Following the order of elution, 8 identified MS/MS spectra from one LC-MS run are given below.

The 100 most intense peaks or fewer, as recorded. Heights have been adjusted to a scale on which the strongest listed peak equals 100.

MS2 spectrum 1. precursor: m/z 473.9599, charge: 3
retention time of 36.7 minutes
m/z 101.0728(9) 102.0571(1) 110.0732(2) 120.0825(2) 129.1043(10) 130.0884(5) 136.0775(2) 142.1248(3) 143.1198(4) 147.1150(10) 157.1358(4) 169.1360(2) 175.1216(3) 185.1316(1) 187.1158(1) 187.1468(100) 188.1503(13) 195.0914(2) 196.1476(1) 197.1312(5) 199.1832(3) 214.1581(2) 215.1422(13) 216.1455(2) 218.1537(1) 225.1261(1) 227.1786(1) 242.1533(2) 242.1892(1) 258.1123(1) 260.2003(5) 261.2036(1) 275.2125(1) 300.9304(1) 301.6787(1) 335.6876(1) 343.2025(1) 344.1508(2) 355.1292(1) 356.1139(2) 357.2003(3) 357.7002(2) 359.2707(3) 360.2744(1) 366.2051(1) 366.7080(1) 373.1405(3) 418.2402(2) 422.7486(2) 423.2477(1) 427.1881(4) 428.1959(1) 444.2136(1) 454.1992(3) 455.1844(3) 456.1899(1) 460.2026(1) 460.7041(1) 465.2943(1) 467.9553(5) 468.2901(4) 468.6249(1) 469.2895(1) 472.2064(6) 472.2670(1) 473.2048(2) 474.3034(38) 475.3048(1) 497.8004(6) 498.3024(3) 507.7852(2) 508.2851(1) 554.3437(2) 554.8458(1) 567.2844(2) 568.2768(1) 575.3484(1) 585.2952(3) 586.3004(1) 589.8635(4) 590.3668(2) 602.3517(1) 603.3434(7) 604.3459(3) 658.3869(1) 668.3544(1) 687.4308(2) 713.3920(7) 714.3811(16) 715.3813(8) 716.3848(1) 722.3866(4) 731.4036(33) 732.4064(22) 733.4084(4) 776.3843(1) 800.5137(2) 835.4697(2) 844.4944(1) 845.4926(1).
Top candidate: QLAIGHINNALKK
Probability correct: 0.99
Mods: none; Formula: C63H110N20O17; Calculated monoisotopic mass: 1418.8358 Da; Bond coverage: 7 of 12; Order taken from the database: Q1-L2, G5-H6, N8-L11
What each peak is: 147.12 = y(1), 275.21 = y(2), 687.43 = y(6), 800.51 = y(7), 497.80 = y(9)^2+, 554.34 = y(10)^2+, 589.86 = y(11)^2+, 242.15 = b(2), 129.10 = y(1)-H2O, 130.09 = y(1)-NH3, 225.13 = b(2)-NH3, 602.35 = b(6)-H2O, 301.68 = b(6)-H2O^2+, 472.27 = b(9)-H2O^2+, 507.79 = b(10)-H2O^2+, 101.07 = a(1), 214.16 = a(2), 467.96 = parent-H2O^3+, 110.07 = immonium H, 468.29 = parent-H2O^3+ iso1, 468.62 = parent-H2O^3+ iso2, 498.30 = y(9)^2+ iso1, 508.29 = b(10)-H2O^2+ iso1, 554.85 = y(10)^2+ iso1, 590.37 = y(11)^2+ iso1

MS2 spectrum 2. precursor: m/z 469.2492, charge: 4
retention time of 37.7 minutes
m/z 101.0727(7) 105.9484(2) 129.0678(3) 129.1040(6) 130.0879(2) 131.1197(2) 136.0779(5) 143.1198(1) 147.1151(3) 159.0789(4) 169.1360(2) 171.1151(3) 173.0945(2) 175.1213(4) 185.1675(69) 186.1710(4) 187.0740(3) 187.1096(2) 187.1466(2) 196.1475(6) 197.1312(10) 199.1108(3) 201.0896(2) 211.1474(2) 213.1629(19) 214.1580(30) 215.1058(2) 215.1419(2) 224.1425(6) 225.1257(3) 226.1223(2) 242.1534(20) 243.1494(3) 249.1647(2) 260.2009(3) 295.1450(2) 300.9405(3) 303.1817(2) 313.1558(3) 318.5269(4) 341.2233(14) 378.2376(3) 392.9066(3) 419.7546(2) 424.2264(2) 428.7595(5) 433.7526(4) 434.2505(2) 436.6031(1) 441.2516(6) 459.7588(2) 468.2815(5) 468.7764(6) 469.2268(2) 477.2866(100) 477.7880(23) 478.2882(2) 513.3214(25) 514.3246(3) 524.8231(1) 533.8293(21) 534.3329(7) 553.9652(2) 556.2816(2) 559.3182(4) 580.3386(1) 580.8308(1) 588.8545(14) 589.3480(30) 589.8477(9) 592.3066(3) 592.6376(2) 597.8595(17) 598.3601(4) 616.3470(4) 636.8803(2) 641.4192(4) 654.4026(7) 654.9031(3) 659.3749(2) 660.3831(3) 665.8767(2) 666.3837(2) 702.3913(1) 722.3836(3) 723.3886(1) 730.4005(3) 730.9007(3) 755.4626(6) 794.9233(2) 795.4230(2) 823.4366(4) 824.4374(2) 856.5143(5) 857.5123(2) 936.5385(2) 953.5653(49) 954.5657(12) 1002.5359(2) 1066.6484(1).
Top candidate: VDAEEVTKAEAARDELK
Probability correct: 0.90
Mods: none; Formula: C78H132N22O31; Calculated monoisotopic mass: 1872.9429 Da; Bond coverage: 10 of 16; Order taken from the database: T7-K8, A9-A12, R13-E15
What each peak is: 147.12 = y(1), 260.20 = y(2), 660.38 = y(5), 1002.54 = y(9), 616.35 = y(11)^2+, 665.88 = y(12)^2+, 730.40 = y(13)^2+, 794.92 = y(14)^2+, 553.97 = y(15)^3+, 592.31 = y(16)^3+, 215.11 = b(2), 129.10 = y(1)-H2O, 130.09 = y(1)-NH3, 187.11 = a(2), 592.64 = y(16)^3+ iso1, 666.38 = y(12)^2+ iso1, 730.90 = y(13)^2+ iso1, 795.42 = y(14)^2+ iso1
Probable co-eluting peptide: VIQIPTNKPIQR, charge 3, m/z 469.63; its peaks: 175.12 = y(1), 213.16 = b(2), 303.18 = y(2), 341.22 = b(3), 513.32 = y(4), 641.42 = y(5), 755.46 = y(6), 856.51 = y(7), 953.57 = y(8), 1066.65 = y(9)

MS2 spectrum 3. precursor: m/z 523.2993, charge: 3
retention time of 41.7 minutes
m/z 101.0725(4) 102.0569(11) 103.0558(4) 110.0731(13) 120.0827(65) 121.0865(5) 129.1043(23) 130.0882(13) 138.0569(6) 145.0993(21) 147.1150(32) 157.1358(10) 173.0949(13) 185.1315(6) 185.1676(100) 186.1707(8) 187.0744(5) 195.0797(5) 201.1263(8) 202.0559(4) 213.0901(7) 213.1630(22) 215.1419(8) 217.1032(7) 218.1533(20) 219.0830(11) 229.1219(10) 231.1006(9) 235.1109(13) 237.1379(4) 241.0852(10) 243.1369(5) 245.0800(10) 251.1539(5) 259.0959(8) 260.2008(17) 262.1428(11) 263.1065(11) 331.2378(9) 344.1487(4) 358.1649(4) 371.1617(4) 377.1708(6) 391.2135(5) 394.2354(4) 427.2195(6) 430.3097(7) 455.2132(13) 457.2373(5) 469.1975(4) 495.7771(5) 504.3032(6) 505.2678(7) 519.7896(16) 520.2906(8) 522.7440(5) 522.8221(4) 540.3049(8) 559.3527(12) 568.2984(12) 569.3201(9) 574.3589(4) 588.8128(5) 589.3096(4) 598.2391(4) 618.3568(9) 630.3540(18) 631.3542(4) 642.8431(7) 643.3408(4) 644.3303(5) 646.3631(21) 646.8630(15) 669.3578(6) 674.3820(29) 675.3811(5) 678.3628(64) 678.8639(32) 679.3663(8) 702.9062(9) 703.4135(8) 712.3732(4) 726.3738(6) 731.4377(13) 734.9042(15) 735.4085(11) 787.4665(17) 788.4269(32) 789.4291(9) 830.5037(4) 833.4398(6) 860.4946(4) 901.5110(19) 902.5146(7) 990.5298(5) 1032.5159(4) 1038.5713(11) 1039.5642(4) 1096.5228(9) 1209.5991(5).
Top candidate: VIAM[+15.9949]VHLGTPSGEIK
Probability correct: 0.90
Mods: oxidation on M4; Formula: C69H118N18O21S; Calculated monoisotopic mass: 1566.8440 Da; Bond coverage: 10 of 14; Order taken from the database: G8-T9, P10-E13
What each peak is: 147.12 = y(1), 260.20 = y(2), 630.35 = y(6), 788.43 = y(8), 901.51 = y(9), 1038.57 = y(10), 519.79 = y(10)^2+, 569.32 = y(11)^2+, 642.84 = y(12)^2+, 678.36 = y(13)^2+, 734.90 = y(14)^2+, 213.16 = b(2), 129.10 = y(1)-H2O, 130.09 = y(1)-NH3, 646.36 = y(13)-CH4SO^2+, 669.36 = y(13)-H2O^2+, 702.91 = y(14)-CH4SO^2+, 185.17 = a(2), 371.16 = internal PSGE, 455.21 = internal AM[+15.9949]VH, 102.06 = immonium E, 110.07 = immonium H, 186.17 = a(2) iso1, 520.29 = y(10)^2+ iso1, 631.35 = y(6) iso1, 643.34 = y(12)^2+ iso1, 646.86 = y(13)-CH4SO^2+ iso1, 678.86 = y(13)^2+ iso1, 679.37 = y(13)^2+ iso2, 703.41 = y(14)-CH4SO^2+ iso1, 735.41 = y(14)^2+ iso1, 789.43 = y(8) iso1, 902.51 = y(9) iso1
Probable co-eluting peptide: FDENAC[+57.0215]VIIKDDK, charge 3, m/z 522.93; its peaks: 262.14 = y(2), 263.11 = b(2), 377.17 = y(3), 505.27 = y(4), 618.36 = y(5), 731.44 = y(6), 830.50 = y(7)

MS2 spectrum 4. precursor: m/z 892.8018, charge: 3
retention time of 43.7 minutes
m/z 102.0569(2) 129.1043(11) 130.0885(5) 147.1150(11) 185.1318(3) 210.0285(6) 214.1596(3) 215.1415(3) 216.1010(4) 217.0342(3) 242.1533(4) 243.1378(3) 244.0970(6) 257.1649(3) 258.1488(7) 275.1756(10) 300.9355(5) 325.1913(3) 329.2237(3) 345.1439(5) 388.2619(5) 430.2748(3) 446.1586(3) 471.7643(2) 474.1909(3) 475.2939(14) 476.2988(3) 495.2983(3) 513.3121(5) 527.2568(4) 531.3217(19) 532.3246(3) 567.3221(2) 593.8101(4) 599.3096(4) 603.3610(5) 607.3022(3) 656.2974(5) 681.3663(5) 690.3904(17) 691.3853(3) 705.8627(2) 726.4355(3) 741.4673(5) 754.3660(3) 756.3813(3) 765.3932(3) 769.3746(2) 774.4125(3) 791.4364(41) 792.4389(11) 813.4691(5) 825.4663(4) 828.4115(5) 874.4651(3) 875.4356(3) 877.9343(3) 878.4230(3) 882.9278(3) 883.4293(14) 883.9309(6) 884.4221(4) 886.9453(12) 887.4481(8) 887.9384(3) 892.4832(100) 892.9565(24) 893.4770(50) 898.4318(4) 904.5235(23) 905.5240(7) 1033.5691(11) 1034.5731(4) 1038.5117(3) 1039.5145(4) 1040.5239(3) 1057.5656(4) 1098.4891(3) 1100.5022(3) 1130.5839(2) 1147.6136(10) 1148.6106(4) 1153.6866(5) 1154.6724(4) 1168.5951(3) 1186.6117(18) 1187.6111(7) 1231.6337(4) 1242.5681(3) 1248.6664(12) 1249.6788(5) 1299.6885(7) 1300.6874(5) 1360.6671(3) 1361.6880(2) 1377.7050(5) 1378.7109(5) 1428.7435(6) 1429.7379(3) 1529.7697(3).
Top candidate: KVTTTPINSDEIETNEITSQSIQK
Probability correct: 0.99
Mods: none; Formula: C112H190N30O45; Calculated monoisotopic mass: 2675.3501 Da; Bond coverage: 18 of 23; Order taken from the database: K1-T3, P6-I7, N8-D10
What each peak is: 147.12 = y(1), 275.18 = y(2), 388.26 = y(3), 475.29 = y(4), 603.36 = y(5), 690.39 = y(6), 791.44 = y(7), 904.52 = y(8), 1033.57 = y(9), 1147.61 = y(10), 1248.67 = y(11), 1377.71 = y(12), 329.22 = b(3), 430.27 = b(4), 531.32 = b(5), 741.47 = b(7), 1057.57 = b(10), 1186.61 = b(11), 593.81 = b(11)^2+, 1299.69 = b(12), 1428.74 = b(13), 765.39 = b(14)^2+, 886.95 = b(16)^2+, 129.10 = y(1)-H2O, 130.09 = y(1)-NH3, 257.16 = y(2)-H2O, 258.15 = y(2)-NH3, 774.41 = y(7)-NH3, 1130.58 = y(10)-NH3, 1231.63 = y(11)-NH3, 513.31 = b(5)-H2O, 1168.60 = b(11)-H2O, 705.86 = b(13)-H2O^2+, 877.93 = b(16)-H2O^2+, 878.42 = b(16)-NH3^2+, 214.16 = internal IQ-CO, 215.14 = internal IT, 216.10 = internal TN, 242.15 = internal IQ, 243.14 = internal EI, 244.10 = internal NE, 325.19 = internal PIN, 345.14 = internal ETN, 446.16 = internal NSDE, 474.19 = internal ETNE, 527.26 = internal PINSD, 656.30 = internal PINSDE, 102.06 = immonium E, 476.30 = y(4) iso1, 532.32 = b(5) iso1, 792.44 = y(7) iso1, 887.45 = b(16)^2+ iso1, 905.52 = y(8) iso1, 1034.57 = y(9) iso1, 1148.61 = y(10) iso1, 1187.61 = b(11) iso1, 1249.68 = y(11) iso1, 1300.69 = b(12) iso1, 1378.71 = y(12) iso1, 1429.74 = b(13) iso1

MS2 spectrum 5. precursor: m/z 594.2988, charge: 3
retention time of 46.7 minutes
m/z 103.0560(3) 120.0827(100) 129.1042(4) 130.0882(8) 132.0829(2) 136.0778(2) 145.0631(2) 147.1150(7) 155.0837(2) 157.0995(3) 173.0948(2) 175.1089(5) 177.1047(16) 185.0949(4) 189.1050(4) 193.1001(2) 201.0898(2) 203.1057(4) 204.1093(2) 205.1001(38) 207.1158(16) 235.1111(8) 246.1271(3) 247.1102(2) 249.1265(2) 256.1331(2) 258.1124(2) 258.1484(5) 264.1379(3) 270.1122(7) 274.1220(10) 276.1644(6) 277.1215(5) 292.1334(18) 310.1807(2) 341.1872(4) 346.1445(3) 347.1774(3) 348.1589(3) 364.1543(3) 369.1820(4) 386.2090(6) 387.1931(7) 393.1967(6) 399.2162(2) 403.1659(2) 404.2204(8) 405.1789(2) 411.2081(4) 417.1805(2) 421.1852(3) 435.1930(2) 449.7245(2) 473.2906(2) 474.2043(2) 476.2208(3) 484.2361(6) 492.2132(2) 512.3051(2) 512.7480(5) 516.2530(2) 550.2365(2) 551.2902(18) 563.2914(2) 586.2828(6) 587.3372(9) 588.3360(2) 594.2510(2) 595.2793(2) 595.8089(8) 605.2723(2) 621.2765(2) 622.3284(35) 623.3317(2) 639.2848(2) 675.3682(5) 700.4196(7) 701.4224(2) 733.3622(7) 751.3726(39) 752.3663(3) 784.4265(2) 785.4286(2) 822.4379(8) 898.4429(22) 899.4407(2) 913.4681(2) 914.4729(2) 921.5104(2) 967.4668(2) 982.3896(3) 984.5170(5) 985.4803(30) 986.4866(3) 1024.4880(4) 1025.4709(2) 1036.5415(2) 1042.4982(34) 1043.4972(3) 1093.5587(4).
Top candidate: M[+15.9949]KAEEFDDVINANLR
Probability correct: 0.95
Mods: oxidation on M1; Formula: C75H121N21O27S; Calculated monoisotopic mass: 1779.8461 Da; Bond coverage: 7 of 14; Order taken from the database: M1-A3, F6-D8, A12-R15
What each peak is: 473.29 = y(4), 587.34 = y(5), 700.42 = y(6), 347.18 = b(3), 476.22 = b(4), 605.27 = b(5), 982.39 = b(8), 120.08 = immonium F, 588.34 = y(5) iso1, 701.42 = y(6) iso1
Probable co-eluting peptide: FGSFEAFQEK, charge 2, m/z 595.29; its peaks: 147.12 = y(1), 205.10 = b(2), 292.13 = b(3), 404.22 = y(3), 551.29 = y(4), 622.33 = y(5), 639.28 = b(6), 751.37 = y(6), 898.44 = y(7), 985.48 = y(8), 1042.50 = y(9)

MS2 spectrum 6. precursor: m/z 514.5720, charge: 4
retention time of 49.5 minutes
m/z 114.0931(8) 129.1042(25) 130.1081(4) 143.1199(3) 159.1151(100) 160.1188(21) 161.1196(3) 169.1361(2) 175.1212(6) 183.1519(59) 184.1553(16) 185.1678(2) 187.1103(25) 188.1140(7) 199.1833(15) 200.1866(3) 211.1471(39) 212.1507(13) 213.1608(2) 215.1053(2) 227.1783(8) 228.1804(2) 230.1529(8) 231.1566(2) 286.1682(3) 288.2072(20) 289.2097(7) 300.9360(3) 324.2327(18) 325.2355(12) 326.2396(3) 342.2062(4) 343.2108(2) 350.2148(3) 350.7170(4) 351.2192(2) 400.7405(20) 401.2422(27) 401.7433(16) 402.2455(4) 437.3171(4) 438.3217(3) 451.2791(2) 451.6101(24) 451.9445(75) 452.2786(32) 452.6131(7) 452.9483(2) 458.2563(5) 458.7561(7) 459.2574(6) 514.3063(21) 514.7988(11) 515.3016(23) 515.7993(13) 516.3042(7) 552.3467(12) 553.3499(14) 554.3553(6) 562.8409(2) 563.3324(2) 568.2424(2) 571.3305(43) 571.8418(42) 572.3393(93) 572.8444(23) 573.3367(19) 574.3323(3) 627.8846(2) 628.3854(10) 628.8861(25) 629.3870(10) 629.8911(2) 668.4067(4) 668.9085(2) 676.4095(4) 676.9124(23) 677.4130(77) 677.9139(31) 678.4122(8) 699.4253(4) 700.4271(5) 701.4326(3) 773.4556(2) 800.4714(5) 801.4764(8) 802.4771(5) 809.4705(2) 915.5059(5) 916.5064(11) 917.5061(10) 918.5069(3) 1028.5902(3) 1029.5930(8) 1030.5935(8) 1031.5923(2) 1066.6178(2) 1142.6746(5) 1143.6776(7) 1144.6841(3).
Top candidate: LILVAPHGPLKSDVINQIK
Probability correct: 0.90
Mods: none; Formula: C95H163N25O25; Calculated monoisotopic mass: 2054.2252 Da; Bond coverage: 4 of 18; Order taken from the database: L3-A5, P6-G8, P9-K11, S12-K19
What each peak is: 916.51 = y(8), 458.76 = y(8)^2+, 627.88 = y(11)^2+, 773.46 = y(14)^2+, 227.18 = b(2), 129.10 = y(1)-H2O, 199.18 = a(2), 130.11 = y(1)-H2O iso1, 200.19 = a(2) iso1, 228.18 = b(2) iso1, 459.26 = y(8)^2+ iso1, 917.51 = y(8) iso1, 918.51 = y(8) iso2
Probable co-eluting peptide: SVPILLDTKGPEIR, charge 3, m/z 513.31; its peaks: 175.12 = y(1), 187.11 = b(2), 288.21 = y(2), 514.31 = y(4), 571.33 = y(5), 699.43 = y(6), 800.47 = y(7), 915.51 = y(8), 1028.59 = y(9)

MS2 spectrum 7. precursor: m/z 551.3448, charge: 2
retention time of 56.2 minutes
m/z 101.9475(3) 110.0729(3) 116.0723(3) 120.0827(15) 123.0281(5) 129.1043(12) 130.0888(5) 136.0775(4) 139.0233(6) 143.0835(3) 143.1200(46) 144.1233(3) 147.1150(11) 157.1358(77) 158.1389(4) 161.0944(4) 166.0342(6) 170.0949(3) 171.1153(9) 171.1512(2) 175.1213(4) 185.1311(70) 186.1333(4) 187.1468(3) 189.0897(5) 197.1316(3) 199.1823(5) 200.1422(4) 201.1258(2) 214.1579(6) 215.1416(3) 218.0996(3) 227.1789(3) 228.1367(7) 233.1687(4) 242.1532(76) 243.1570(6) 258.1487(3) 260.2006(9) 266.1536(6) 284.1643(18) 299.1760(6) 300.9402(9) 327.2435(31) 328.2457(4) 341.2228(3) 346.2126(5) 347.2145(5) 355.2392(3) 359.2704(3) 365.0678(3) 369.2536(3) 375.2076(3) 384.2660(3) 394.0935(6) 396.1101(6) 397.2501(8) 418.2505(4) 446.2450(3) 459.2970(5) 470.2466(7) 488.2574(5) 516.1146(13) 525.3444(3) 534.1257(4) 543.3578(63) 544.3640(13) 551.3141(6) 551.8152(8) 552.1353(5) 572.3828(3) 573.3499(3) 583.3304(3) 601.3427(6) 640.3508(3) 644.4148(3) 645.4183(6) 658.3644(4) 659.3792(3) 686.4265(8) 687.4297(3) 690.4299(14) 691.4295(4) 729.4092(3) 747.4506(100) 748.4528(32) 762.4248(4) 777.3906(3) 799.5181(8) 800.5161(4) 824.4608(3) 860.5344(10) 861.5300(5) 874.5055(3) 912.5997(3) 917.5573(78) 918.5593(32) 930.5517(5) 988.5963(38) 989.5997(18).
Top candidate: IAGIGFPSVLK
Probability correct: 0.99
Mods: none; Formula: C53H88N12O13; Calculated monoisotopic mass: 1100.6594 Da; Bond coverage: 9 of 10; Order taken from the database: P7-S8
What each peak is: 147.12 = y(1), 260.20 = y(2), 359.27 = y(3), 543.36 = y(5), 690.43 = y(6), 747.45 = y(7), 860.53 = y(8), 917.56 = y(9), 988.60 = y(10), 185.13 = b(2), 242.15 = b(3), 355.24 = b(4), 129.10 = y(1)-H2O, 130.09 = y(1)-NH3, 525.34 = y(5)-H2O, 157.14 = a(2), 214.16 = a(3), 327.24 = a(4), 143.12 = internal GI-CO, 171.12 = internal GI, 228.14 = internal GIG, 266.15 = internal PSV-H2O, 284.16 = internal PSV, 299.18 = internal AGIG, 375.21 = internal GIGF, 397.25 = internal PSVL, 120.08 = immonium F, 144.12 = internal GI-CO iso1, 158.14 = a(2) iso1, 186.13 = b(2) iso1, 243.16 = b(3) iso1, 328.25 = a(4) iso1, 544.36 = y(5) iso1, 691.43 = y(6) iso1, 748.45 = y(7) iso1, 861.53 = y(8) iso1, 918.56 = y(9) iso1, 989.60 = y(10) iso1

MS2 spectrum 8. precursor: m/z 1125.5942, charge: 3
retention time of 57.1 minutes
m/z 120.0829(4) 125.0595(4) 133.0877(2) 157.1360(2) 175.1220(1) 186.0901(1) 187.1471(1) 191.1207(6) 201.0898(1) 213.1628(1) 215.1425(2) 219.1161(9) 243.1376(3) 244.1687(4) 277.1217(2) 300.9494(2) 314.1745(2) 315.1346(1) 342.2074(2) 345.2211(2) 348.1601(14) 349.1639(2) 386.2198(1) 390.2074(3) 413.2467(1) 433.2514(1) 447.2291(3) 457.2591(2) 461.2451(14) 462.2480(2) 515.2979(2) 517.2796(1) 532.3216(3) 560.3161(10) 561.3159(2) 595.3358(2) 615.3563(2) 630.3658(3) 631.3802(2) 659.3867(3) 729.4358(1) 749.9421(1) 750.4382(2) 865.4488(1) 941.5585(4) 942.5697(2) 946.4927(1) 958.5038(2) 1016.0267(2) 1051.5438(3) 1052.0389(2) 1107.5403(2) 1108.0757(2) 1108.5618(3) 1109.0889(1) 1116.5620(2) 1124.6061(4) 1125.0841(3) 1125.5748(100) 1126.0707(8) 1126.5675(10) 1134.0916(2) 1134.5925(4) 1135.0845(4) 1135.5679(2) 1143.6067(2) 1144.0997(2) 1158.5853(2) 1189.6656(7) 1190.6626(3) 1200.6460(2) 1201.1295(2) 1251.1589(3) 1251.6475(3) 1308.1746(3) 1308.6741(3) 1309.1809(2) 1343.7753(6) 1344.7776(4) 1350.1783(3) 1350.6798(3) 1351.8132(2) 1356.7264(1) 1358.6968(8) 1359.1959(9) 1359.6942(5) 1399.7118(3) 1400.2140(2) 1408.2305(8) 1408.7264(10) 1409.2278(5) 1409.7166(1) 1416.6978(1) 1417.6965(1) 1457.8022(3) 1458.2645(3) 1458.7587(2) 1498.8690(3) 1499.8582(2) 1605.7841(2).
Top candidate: AFELVVTNTNAIADQC[+57.0215]EPIVPVKDELYTPK
Probability correct: 0.99
Mods: carbamidomethylation on C16; Formula: C151H240N36O49S; Calculated monoisotopic mass: 3373.7116 Da; Bond coverage: 17 of 29; Order taken from the database: A1-F2, T9-N10, Q15-E17, P18-V20, P21-K23, D24-Y27, P29-K30
What each peak is: 244.17 = y(2), 345.22 = y(3), 865.45 = y(7), 1189.67 = y(10), 595.34 = y(10)^2+, 1498.87 = y(13), 749.94 = y(13)^2+, 958.50 = y(16)^2+, 1016.03 = y(17)^2+, 1051.54 = y(18)^2+, 1108.08 = y(19)^2+, 1143.61 = y(20)^2+, 1251.16 = y(22)^2+, 1308.17 = y(23)^2+, 1358.70 = y(24)^2+, 1408.23 = y(25)^2+, 219.12 = b(2), 348.16 = b(3), 461.25 = b(4), 560.32 = b(5), 659.39 = b(6), 1134.59 = y(20)-H2O^2+, 1350.18 = y(24)-NH3^2+, 1399.71 = y(25)-NH3^2+, 191.12 = a(2), 433.25 = a(4), 532.32 = a(5), 186.09 = internal NA, 213.16 = internal LV, 215.14 = internal EL-CO, 243.14 = internal EL, 277.12 = internal FE, 315.13 = internal ADQ, 342.21 = internal ELV, 390.21 = internal FEL, 120.08 = immonium F, 349.16 = b(3) iso1, 462.25 = b(4) iso1, 561.32 = b(5) iso1, 750.44 = y(13)^2+ iso1, 1052.04 = y(18)^2+ iso1, 1135.08 = y(20)-H2O^2+ iso1, 1144.10 = y(20)^2+ iso1, 1190.66 = y(10) iso1, 1308.67 = y(23)^2+ iso1, 1309.18 = y(23)^2+ iso2, 1350.68 = y(24)-NH3^2+ iso1, 1359.20 = y(24)^2+ iso1, 1359.69 = y(24)^2+ iso2, 1400.21 = y(25)-NH3^2+ iso1, 1408.73 = y(25)^2+ iso1, 1409.23 = y(25)^2+ iso2

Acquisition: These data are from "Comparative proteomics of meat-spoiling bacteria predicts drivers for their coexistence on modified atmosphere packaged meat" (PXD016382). Sample details: material: bacterial cells; medium: meat simulation medium; time: exponential growth phase. Enzyme used for proteolysis: trypsin. The instrument was Q Exactive HF-X, and the fragmentation method was HCD.